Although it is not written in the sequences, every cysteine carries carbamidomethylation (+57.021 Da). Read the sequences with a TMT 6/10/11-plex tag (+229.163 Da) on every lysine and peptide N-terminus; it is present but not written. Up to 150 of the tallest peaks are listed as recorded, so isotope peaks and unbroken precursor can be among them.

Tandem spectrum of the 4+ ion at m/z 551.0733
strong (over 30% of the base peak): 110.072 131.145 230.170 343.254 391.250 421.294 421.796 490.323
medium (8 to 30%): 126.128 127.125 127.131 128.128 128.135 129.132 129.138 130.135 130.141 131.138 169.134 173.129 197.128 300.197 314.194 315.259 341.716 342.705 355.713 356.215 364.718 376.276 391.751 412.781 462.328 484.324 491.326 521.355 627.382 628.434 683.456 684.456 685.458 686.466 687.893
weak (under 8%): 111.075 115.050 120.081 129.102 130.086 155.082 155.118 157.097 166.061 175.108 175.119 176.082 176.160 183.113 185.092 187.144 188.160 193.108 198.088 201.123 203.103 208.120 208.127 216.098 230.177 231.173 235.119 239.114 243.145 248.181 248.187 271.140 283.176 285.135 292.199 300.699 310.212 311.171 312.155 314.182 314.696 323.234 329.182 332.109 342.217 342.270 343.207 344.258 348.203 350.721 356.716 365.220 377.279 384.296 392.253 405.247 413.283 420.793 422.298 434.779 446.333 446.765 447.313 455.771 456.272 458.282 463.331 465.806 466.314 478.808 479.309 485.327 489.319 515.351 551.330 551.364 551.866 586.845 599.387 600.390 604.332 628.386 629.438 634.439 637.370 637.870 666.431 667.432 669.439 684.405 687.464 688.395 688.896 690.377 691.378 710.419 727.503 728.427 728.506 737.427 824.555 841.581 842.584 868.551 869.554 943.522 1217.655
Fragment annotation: 376.276 (y1), 323.234 (y3^2), 841.581 (y5), 421.294 (y5^2), 478.808 (y6^2), 586.845 (y8^2), 637.370 (y9^2), 687.893 (y10^2), 737.427 (y11^2), 343.254 (b1), 490.323 (b2), 627.382 (b3), 314.194 (b3^2), 728.427 (b4), 364.718 (b4^2), 515.351 (y2-NH3), 628.434 (y3-NH3), 727.503 (y4-NH3), 824.555 (y5-NH3), 412.781 (y5-NH3^2), 710.419 (b4-H2O), 355.713 (b4-H2O^2), 405.247 (b5-H2O^2), 455.771 (b6-H2O^2), 315.259 (a1), 462.328 (a2), 599.387 (a3), 169.134 (int(PV-CO)), 173.129 (int(TV-CO)), 175.108 (int(TT-CO)), 183.113 (int(TV-H2O)), 185.092 (int(TT-H2O)), 197.128 (int(PV)), 201.123 (int(TV)), 203.103 (int(TT)), 239.114 (int(HT)), 285.135 (int(FH)), 310.212 (int(PVI)), 312.155 (int(DPV)), 332.109 (int(TDD)), 466.314 (int(PVIR)), 110.072 (immonium H), 120.081 (immonium F), 230.170 (tag ion), 126.128 (tag reporter), 127.125 (tag reporter), 127.131 (tag reporter), 128.128 (tag reporter), 128.135 (tag reporter), 129.132 (tag reporter), 129.138 (tag reporter), 130.135 (tag reporter), 130.141 (tag reporter), 131.138 (tag reporter), 131.145 (tag reporter), 111.075 (immonium H+i), 231.173 (tag ion+i), 314.696 (b3^2+i), 344.258 (b1+i), 356.215 (b4-H2O^2+i), 356.716 (b4-H2O^2+2i), 365.220 (b4^2+i), 377.279 (y1+i), 413.283 (y5-NH3^2+i), 421.796 (y5^2+i), 422.298 (y5^2+2i), 456.272 (b6-H2O^2+i), 463.331 (a2+i), 479.309 (y6^2+i), 491.326 (b2+i), 600.390 (a3+i), 628.386 (b3+i), 629.438 (y3-NH3+i), 637.870 (y9^2+i), 688.395 (y10^2+i), 688.896 (y10^2+2i), 728.506 (y4-NH3+i), 842.584 (y5+i)
Leading candidate: IFHTVTTTDDPVIRK, probability 99%
Modifications: only the fixed ones; Theoretical neutral mass: 2200.2621 Da; Error: +0.9 ppm; Share of listed intensity explained: 74%; Source protein: Eukaryotic translation initiation factor 3 subunit D (EIF3D, O15371); Protein's organism: Homo sapiens; Measured neutral mass: 2200.264 Da; Residues the ladder does not order: T8-D9, P11-V12, I13-R14

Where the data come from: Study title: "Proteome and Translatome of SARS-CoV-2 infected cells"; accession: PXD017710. The sample was obtained from Homo sapiens. Sample details: run type: fraction series; material: cells; fraction: 6. Protease used: trypsin. Measured on Q Exactive HF (HCD).